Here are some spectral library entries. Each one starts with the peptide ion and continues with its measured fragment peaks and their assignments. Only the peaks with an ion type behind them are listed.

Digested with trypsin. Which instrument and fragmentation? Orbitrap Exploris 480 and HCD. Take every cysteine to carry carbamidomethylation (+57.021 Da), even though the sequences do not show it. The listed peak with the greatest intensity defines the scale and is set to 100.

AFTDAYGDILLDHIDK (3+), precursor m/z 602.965
120.081: 100 = imm(F); 129.102: 30 = y1-18;
136.076: 25 = imm(Y); 147.113: 16 = y1;
159.076: 43 = int. DA-28; 187.071: 33 = int. DA;
191.117: 63 = a2; 217.081: 13 = int. TD;
219.113: 18 = b2; 227.176: 9 = int. IL;
288.118: 17 = int. TDA; 512.286: 12 = y4;
627.308: 18 = y5; 740.392: 21 = y6;
853.486: 28 = y7; 1138.608: 21 = y10;
1301.690: 10 = y11
ID confidence: 0.98

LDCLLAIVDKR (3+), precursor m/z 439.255
133.043: 22 = imm(C(cam)); 175.119: 31 = y1;
201.123: 71 = a2; 229.118: 33 = b2;
303.214: 77 = y2; 387.207: 15 = int. CLL;
389.148: 46 = b3; 418.240: 24 = y3;
502.238: 16 = b4; 517.310: 58 = y4;
544.315: 17 = y9^2+; 601.832: 19 = y10^2+;
701.431: 100 = y6; 814.514: 70 = y7;
927.605: 16 = y8
ID confidence: 0.90

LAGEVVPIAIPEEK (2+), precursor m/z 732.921
157.134: 15 = a2; 185.128: 17 = b2;
187.071: 8 = int. GE; 242.150: 9 = b3;
258.108: 10 = int. AGE; 276.155: 5 = y2;
282.181: 8 = int. PIA; 286.139: 16 = int. GEV;
343.198: 7 = a4; 357.176: 20 = int. AGEV;
371.192: 22 = b4; 385.210: 5 = int. GEVV;
395.268: 7 = int. PIAI; 425.237: 7 = int. EVVP;
442.267: 12 = a5; 452.248: 5 = b5-18;
470.260: 24 = b5; 502.250: 75 = y4;
541.336: 7 = a6; 569.329: 11 = b6;
615.333: 6 = y5; 686.374: 8 = y6;
896.507: 100 = y8; 995.579: 24 = y9;
1094.645: 12 = y10; 1280.704: 9 = y12
ID confidence: 0.99